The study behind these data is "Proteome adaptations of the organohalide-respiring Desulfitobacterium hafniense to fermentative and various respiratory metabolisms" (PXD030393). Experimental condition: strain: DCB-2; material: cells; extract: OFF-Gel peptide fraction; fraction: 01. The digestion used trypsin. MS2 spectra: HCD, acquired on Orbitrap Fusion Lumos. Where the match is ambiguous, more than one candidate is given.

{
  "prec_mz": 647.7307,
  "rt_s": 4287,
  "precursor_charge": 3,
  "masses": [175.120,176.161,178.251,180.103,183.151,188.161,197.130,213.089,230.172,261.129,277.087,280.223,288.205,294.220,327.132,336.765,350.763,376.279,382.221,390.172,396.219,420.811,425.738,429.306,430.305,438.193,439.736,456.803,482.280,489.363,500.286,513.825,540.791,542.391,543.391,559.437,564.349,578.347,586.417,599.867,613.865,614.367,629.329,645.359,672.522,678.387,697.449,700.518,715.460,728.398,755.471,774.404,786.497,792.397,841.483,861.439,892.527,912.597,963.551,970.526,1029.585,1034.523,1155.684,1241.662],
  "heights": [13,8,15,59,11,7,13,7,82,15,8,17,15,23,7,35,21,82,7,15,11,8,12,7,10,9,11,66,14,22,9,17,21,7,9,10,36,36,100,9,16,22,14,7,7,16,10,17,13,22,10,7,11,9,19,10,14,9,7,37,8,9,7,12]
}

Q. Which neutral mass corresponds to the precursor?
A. Computed: 1940.170 Da. Method: (m/z − 1.00728) × 3.

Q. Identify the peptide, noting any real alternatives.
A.
1. (+229.16)-K(+229.16)IPDNEAEPIK(+229.16)	99%

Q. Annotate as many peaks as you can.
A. 586.417 is y3+, 376.279 is y1+, 230.172 is intact tag, 456.803 is b4++, 578.347 is b6++, 294.220 is b1++, 614.367 is b7++ isotope, 489.363 is y2+, 350.763 is b2++, 513.825 is b5++, 700.518 is b2+, 613.865 is b7++, 678.387 is b8++, 715.460 is y4+, 1241.662 is y9+, 786.497 is y5+, 697.449 is y4-H2O+, 559.437 is a1+, 912.597 is b4+, 1029.585 is y7+, 213.089 is internal-PD, 327.132 is internal-PDN, 672.522 is a2+, 1155.684 is b6+

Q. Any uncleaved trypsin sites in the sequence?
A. 1, C-terminal to K1.